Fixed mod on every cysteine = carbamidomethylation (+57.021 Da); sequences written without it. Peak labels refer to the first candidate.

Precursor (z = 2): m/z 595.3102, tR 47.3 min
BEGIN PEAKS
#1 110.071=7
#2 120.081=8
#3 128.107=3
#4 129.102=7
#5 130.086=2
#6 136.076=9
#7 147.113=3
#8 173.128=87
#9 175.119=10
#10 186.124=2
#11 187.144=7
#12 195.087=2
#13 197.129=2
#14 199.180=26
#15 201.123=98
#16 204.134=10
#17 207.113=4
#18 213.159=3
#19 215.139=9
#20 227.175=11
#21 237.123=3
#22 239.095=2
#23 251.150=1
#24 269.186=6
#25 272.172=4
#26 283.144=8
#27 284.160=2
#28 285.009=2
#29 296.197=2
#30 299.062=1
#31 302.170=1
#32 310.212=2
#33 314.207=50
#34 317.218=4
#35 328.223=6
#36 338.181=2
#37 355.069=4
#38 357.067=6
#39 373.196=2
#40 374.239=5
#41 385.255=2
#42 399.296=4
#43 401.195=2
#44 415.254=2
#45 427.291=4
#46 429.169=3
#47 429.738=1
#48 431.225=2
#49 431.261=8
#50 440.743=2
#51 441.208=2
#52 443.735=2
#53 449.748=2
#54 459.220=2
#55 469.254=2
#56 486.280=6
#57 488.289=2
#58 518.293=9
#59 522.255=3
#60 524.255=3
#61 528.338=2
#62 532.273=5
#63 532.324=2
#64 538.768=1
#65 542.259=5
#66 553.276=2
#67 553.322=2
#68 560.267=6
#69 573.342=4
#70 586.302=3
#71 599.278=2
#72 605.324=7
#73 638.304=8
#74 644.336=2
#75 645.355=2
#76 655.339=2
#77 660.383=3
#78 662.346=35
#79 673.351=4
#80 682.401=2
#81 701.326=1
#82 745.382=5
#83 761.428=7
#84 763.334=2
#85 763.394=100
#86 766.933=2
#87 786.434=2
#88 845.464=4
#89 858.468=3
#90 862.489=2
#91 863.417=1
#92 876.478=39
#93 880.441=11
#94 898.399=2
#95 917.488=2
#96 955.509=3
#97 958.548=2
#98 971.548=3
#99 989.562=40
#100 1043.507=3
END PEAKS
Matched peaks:
- y1, 175.119
- imm(F), 120.081
- imm(H), 110.071
- y6, 761.428
- a2, 207.113
- y2, 272.172
- parent-H2O(2+), 586.302
- y5, 660.383
- y8, 955.509
- y3, 385.255
- y7-H2O(2+), 440.743
- y4, 532.324
- y8-H2O(2+), 469.254
- y7(2+), 449.748
Hits:
- SFGHTQFIPR | 90%
Mods: none; Precursor error: +1.6 ppm; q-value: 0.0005; Protein: Dipeptidyl peptidase 3 (A0A0F7SMM2); Protein positions: 125-134; Observed mass: 1188.606 Da; Residues the ladder does not order: S1-F2
Probable second peptide in the scan: TVLITGSSGGIGK, 2+, precursor 595.34. Ions: y1 147.113, b2 201.123, y2 204.134, b3 314.207, y3 317.218, y4 374.239, b4 427.291, y5 431.261, y6 518.293, b5 528.338, y7 605.324, y8 662.346, y9 763.394, y10 876.478, y11 989.562

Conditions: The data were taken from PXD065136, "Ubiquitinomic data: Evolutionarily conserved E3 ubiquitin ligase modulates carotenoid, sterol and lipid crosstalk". This sample is of Phaffia rhodozyma origin. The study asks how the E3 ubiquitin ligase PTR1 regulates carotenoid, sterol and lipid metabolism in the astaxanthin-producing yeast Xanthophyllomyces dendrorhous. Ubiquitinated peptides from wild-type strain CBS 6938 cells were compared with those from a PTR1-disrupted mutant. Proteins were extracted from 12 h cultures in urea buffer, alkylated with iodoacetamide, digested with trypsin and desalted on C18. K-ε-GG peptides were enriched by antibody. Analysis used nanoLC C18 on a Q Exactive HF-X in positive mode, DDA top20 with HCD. Sample conditions: strain: CBS 6938; material: cells; time: 12 h culture; extract: K-ε-GG ubiquitin remnant peptide enrichment. Cleaved with trypsin. MS2 spectra: HCD, acquired on Q Exactive HF-X.